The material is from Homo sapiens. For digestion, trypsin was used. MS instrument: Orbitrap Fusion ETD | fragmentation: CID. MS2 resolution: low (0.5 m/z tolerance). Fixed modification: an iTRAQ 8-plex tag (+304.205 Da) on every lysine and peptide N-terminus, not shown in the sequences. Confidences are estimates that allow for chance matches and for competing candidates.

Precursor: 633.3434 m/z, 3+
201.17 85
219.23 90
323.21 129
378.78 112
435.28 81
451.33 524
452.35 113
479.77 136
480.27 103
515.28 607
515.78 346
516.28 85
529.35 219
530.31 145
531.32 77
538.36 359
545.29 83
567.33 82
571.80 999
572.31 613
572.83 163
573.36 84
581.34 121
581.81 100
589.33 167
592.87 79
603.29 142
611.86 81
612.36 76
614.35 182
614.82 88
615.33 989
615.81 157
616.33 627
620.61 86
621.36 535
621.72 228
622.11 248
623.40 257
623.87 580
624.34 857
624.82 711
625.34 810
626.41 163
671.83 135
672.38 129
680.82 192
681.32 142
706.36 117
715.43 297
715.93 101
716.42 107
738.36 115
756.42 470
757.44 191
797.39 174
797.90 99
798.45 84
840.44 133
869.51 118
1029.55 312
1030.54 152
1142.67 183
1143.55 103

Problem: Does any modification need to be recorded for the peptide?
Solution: No modifications to list.

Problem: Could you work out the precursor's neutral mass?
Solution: 1897.008 Da, obtained as 3 × (m/z − 1.00728).

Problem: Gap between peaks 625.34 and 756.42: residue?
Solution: Taking the difference yields 131.08, in agreement with methionine (M), residue mass 131.04.

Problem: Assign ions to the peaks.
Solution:
451.33	y1 +K
538.36	y2 +S
625.34	y3 +S
756.42	y4 +M
378.78	y4^2+
869.51	y5 +I
435.28	y5^2+
479.77	b5^2+
1029.55	b6 +A
515.28	b6^2+
1142.67	b7 +I
571.80	b7^2+
680.82	b9^2+ +MS
671.83	b9-18^2+
715.43	b10-18^2+
452.35	y1 M+1
626.41	y3 M+1
757.44	y4 M+1
1030.54	b6 M+1
1143.55	b7 M+1

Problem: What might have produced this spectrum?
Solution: TFYNQAIMSSK 99%